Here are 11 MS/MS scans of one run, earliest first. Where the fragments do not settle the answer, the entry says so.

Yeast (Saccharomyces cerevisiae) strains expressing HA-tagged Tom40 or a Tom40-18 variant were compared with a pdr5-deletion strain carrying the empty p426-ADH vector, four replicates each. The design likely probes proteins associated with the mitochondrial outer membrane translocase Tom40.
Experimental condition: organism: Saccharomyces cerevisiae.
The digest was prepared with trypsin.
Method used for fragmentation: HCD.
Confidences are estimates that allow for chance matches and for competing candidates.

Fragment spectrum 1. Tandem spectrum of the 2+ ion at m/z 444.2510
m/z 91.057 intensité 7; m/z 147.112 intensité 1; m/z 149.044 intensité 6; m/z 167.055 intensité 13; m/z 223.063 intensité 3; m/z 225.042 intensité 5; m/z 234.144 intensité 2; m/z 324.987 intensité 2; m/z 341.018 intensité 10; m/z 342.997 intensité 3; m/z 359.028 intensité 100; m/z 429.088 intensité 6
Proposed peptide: VDQELKR (low)
Assignments: -

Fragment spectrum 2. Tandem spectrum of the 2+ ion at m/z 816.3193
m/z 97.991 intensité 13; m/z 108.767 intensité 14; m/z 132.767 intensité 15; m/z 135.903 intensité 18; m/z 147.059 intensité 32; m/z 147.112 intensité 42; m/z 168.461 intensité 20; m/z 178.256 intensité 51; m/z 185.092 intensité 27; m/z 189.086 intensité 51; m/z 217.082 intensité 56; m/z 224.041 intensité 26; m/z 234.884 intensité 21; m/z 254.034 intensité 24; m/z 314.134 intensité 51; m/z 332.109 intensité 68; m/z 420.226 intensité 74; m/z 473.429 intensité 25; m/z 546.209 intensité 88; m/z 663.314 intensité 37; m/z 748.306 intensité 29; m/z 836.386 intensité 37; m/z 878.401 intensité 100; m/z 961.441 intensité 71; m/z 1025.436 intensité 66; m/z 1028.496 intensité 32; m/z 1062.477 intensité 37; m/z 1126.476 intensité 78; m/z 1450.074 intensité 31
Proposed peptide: SEDC[+71.0371]TM[+15.9949]SQNESWK (fairly high)
Assignments:
147.112  y1
189.086  a2
217.082  b2
332.109  b3
420.226  y3
663.314  y5
878.401  y7
961.441  y8-CH4SO
1025.436  y8
1126.476  y9

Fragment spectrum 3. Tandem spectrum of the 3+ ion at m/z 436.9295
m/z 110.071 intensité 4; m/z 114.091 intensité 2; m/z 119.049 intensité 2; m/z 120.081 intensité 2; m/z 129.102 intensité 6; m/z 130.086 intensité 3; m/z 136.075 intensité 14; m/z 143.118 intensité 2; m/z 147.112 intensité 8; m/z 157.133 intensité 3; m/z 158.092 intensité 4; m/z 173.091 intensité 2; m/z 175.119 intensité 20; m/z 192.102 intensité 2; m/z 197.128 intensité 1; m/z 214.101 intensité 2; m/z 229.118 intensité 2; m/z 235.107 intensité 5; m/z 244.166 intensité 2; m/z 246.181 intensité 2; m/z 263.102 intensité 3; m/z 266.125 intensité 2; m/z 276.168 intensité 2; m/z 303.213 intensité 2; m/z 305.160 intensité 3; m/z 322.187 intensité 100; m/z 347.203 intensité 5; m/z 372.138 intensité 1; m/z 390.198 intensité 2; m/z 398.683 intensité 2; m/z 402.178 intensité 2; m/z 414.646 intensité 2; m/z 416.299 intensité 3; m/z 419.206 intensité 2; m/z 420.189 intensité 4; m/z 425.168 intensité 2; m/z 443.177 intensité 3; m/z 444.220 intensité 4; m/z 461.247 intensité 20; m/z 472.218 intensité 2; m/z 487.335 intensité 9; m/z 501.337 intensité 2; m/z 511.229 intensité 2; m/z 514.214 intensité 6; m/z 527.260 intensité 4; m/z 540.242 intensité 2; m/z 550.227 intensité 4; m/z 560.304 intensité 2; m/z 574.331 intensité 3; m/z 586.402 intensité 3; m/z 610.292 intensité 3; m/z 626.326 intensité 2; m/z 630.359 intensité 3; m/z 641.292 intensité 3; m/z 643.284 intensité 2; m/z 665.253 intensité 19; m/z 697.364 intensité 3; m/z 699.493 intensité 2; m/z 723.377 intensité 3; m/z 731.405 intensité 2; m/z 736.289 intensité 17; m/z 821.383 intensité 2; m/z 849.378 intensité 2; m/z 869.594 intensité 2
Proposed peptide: SNTHAVLVALKR (high)
Bonds covered: 8 of 11; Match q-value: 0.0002; Residues whose order the peaks leave open: S1-H4
Assignments:
110.071  immonium H
158.092  y1-NH3
175.119  y1
303.213  y2
416.299  y3
487.335  y4
511.229  b5
586.402  y5
610.292  b6
699.493  y6
723.377  b7
869.594  y8

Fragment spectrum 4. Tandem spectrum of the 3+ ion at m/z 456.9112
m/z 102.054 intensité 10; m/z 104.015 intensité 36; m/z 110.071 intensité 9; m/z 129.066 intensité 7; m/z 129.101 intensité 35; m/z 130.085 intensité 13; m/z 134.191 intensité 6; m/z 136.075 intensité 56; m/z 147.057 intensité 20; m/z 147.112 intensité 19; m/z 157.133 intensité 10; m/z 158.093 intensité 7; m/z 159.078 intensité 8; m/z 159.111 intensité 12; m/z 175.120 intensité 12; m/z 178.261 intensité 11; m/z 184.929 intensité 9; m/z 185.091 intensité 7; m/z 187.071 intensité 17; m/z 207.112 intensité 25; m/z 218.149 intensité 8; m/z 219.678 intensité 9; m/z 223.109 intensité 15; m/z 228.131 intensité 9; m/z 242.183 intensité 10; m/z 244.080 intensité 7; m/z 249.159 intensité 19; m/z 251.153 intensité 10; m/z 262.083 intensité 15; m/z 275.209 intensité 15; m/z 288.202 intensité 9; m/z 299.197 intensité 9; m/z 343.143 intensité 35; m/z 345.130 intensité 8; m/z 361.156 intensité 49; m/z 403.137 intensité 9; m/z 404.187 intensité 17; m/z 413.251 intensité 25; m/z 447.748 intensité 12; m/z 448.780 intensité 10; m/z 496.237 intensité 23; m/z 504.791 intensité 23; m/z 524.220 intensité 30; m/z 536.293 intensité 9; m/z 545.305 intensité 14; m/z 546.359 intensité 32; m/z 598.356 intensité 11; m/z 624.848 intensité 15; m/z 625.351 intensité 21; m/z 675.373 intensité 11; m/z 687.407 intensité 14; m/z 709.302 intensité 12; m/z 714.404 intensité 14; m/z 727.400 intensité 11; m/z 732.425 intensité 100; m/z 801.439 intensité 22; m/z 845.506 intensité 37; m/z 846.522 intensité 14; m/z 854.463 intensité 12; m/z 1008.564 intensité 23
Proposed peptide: C[+71.0371]SVYIGEGTLKK (fairly high)
Assignments:
102.054  immonium E
129.101  y1-H2O
130.085  y1-NH3
136.075  immonium Y
147.057  a1
147.112  y1
159.078  internal-GT
187.071  internal-GE
262.083  b2
275.209  y2
343.143  b3-H2O
361.156  b3
504.791  y9 2+
524.220  b4
546.359  y5
714.404  y7-H2O
732.425  y7
845.506  y8
1008.564  y9

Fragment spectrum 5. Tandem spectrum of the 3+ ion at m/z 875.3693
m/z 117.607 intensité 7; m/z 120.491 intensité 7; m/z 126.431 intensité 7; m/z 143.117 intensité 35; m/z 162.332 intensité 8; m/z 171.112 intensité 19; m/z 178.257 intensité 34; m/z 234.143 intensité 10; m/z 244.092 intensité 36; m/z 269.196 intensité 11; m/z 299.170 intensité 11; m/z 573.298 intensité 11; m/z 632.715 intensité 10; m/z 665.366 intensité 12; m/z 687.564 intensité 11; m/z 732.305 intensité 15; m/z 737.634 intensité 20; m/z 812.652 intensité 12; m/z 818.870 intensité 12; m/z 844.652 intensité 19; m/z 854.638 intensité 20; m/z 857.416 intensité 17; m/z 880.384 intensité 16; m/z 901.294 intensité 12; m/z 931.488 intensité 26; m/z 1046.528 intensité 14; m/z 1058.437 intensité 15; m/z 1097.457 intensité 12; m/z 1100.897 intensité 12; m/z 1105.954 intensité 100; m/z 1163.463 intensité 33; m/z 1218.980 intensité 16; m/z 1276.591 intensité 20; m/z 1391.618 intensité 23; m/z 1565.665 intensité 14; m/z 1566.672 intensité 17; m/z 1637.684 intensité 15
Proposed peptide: AVQDPC[+71.0371]C[+71.0371]EAC[+71.0371]DTEDADEELRAK (fairly high)
Assignments:
143.117  a2
171.112  b2
244.092  internal-QD
299.170  b3
818.870  y14 2+
931.488  y8
1046.528  y9
1097.457  y18-NH3 2+
1105.954  y18 2+
1163.463  y19 2+
1218.980  y20-NH3 2+
1276.591  y11
1391.618  y12
1565.665  y13
1566.672  y13 M+1

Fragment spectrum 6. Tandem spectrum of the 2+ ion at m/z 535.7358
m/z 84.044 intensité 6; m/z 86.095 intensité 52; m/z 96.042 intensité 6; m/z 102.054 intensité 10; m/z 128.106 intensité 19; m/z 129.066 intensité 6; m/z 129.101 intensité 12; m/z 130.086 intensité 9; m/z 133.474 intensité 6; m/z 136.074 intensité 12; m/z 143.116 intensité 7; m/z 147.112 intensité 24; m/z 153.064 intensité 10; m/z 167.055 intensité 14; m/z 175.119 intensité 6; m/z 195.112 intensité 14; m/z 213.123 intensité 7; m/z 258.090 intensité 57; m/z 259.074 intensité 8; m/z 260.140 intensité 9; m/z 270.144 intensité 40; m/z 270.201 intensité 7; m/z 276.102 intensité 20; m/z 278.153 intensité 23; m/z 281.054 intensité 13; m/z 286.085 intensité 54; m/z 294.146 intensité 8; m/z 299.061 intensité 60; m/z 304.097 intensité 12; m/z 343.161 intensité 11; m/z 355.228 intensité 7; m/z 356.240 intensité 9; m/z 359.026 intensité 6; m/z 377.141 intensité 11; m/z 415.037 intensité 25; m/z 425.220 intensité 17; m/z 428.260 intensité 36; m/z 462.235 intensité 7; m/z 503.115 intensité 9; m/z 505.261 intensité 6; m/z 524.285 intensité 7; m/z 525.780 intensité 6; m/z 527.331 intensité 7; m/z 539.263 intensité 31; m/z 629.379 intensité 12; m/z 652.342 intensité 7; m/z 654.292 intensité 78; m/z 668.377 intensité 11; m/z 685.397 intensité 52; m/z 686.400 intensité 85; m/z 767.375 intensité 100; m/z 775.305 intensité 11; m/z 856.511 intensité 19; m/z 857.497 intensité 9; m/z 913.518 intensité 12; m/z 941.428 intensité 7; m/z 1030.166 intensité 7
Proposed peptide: EC[+71.0371]LDNFMK (fairly high)
Assignments:
84.044  immonium E-H2O
86.095  immonium L/I
102.054  a1
129.101  y1-H2O
130.086  y1-NH3
147.112  y1
260.140  y2-H2O
276.102  a2
278.153  y2
286.085  b2-H2O
304.097  b2
343.161  internal-LDN
425.220  y3
539.263  y4
654.292  y5
767.375  y6
775.305  b6-H2O
941.428  y7

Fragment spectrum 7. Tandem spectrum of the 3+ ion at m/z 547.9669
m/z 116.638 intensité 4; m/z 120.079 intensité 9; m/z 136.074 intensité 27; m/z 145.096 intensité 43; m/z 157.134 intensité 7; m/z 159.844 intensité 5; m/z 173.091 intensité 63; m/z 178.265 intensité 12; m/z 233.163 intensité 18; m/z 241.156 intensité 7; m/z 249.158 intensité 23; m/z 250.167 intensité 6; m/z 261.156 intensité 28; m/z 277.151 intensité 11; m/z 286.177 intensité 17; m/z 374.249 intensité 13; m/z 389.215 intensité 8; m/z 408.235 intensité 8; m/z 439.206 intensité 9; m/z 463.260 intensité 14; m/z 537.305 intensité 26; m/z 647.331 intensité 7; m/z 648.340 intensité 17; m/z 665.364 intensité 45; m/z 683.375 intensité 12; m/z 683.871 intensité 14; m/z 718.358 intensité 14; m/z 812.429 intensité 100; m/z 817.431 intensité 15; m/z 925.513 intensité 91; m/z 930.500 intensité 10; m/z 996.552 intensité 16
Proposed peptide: YLLANHLVANFPNR (fairly high)
Bonds covered: 5 of 13; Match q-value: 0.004; Residues whose order the peaks leave open: Y1-L2, L3-H6, N10-R14
Assignments:
120.079  immonium F
136.074  immonium Y
249.158  a2
277.151  b2
647.331  y5
683.375  y12 2+
683.871  y12 2+ M+1
718.358  y6
817.431  y7
930.500  y8

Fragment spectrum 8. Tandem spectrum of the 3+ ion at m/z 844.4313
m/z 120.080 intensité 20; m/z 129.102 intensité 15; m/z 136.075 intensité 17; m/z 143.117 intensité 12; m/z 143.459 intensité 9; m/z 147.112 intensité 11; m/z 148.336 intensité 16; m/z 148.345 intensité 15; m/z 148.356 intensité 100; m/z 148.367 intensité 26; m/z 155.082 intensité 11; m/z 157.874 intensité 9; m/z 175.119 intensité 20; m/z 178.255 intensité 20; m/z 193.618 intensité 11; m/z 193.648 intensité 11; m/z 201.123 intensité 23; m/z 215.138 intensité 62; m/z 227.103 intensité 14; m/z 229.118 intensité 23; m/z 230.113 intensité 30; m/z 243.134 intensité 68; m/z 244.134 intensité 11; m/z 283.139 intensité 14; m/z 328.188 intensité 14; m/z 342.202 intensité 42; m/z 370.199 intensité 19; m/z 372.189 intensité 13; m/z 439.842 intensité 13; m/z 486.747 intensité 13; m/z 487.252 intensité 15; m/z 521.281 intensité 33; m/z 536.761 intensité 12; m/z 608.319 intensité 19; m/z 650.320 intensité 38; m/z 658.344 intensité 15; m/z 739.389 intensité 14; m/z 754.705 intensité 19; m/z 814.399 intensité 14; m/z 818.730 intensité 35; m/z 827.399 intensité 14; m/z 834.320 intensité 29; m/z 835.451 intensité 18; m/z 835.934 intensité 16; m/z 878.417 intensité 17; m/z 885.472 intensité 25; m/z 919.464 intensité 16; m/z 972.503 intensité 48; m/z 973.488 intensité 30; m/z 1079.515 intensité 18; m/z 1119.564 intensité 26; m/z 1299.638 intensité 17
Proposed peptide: LKDNHATYQLDLFSGVAHGFAAR (fairly high)
Bonds covered: 8 of 22; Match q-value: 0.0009; Residues whose order the peaks leave open: L1-H5, A6-D11, G15-A17, G19-A22
Assignments:
120.080  immonium F
136.075  immonium Y
175.119  y1
342.202  internal-LDL
486.747  y10 2+
487.252  y10 2+ M+1
521.281  y5
608.319  b5
650.320  b11 2+
658.344  y6
885.472  y9
972.503  y10
1079.515  y20-NH3 2+
1119.564  y11
1299.638  b11

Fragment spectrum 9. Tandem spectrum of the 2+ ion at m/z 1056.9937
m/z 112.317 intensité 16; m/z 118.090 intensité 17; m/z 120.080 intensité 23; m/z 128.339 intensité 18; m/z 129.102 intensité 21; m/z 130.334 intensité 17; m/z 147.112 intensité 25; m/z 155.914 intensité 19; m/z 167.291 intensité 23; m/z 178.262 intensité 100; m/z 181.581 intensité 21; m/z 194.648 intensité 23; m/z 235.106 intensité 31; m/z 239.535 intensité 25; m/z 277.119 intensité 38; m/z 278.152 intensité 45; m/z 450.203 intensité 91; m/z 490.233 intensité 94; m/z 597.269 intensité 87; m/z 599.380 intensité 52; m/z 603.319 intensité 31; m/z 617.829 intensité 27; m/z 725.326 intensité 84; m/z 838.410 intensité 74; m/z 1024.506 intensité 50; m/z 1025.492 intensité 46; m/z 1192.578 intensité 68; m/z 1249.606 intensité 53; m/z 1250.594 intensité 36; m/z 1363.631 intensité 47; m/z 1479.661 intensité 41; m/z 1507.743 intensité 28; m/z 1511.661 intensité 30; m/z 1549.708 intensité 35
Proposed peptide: ISSFEADNGPAWLQFC[+71.0371]EK (fairly high)
Assignments:
120.080  immonium F
129.102  y1-H2O
147.112  y1
235.106  internal-SF
277.119  internal-FE
450.203  y3
597.269  y4
725.326  y5
838.410  y6
1192.578  y9
1249.606  y10
1363.631  y11
1549.708  y13

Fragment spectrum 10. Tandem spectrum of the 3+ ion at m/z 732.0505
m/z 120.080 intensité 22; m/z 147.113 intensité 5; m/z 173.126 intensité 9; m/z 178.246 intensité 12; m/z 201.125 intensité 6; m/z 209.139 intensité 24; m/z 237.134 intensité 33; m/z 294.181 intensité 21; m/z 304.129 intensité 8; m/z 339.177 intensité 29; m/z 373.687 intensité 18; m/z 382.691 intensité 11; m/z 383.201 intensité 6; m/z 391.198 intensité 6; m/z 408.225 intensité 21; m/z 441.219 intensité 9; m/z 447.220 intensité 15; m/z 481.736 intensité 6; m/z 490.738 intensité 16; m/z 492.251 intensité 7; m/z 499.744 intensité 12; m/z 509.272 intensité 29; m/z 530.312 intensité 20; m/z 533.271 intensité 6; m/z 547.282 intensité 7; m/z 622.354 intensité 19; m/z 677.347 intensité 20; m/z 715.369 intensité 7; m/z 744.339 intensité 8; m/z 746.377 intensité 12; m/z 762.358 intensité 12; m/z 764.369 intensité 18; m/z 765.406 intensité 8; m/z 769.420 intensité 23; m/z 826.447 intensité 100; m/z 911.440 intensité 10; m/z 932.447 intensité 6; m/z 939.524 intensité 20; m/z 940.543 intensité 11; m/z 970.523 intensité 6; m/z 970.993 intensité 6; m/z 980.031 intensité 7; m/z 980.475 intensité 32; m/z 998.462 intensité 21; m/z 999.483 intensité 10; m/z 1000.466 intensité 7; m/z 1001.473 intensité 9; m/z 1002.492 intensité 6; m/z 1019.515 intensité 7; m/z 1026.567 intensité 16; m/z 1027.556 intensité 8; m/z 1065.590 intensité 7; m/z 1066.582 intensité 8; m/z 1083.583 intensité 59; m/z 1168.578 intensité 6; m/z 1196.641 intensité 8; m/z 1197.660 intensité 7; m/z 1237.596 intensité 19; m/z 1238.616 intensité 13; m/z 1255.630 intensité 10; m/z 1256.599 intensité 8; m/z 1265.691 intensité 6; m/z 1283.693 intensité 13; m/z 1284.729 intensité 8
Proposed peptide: HVPPVM[+15.9949]SFSLGSLGFLTNFK (high)
Bonds covered: 16 of 19; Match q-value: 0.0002; Residues whose order the peaks leave open: H1-V2, P3-V5
Assignments:
120.080  immonium F
147.113  y1
209.139  a2
237.134  b2
294.181  y2
339.177  b6 2+
373.687  b7-H2O 2+
382.691  b7 2+
391.198  y3-NH3
408.225  y3
441.219  internal-PPVM[+15.9949]
447.220  b8-H2O 2+
490.738  b9-H2O 2+
492.251  y4-NH3
499.744  b9 2+
509.272  y4
530.312  b5
547.282  b10-H2O 2+
622.354  y5
677.347  b6
746.377  b7-H2O
764.369  b7
769.420  y6
826.447  y7
911.440  b8
939.524  y8
970.993  y18-NH3 2+
980.475  b9-H2O
998.462  b9
1026.567  y9
1065.590  y10-H2O
1083.583  y10
1168.578  b11
1237.596  b12-H2O
1255.630  b12
1265.691  y12-H2O
1283.693  y12

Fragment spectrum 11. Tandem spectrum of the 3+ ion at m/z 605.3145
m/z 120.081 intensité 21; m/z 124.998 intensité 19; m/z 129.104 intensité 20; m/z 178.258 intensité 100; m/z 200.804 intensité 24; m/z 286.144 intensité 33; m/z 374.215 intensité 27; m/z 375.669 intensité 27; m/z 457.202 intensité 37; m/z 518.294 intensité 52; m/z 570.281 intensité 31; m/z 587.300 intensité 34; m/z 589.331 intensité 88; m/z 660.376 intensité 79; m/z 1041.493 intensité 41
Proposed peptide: GDANVIDGLEGLAATIER (fairly high)
Bonds covered: 6 of 17; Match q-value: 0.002; Residues whose order the peaks leave open: G1-V5, D7-G11, T15-R18
Assignments:
457.202  b5
518.294  y4
570.281  b6
589.331  y5
660.376  y6
1041.493  b11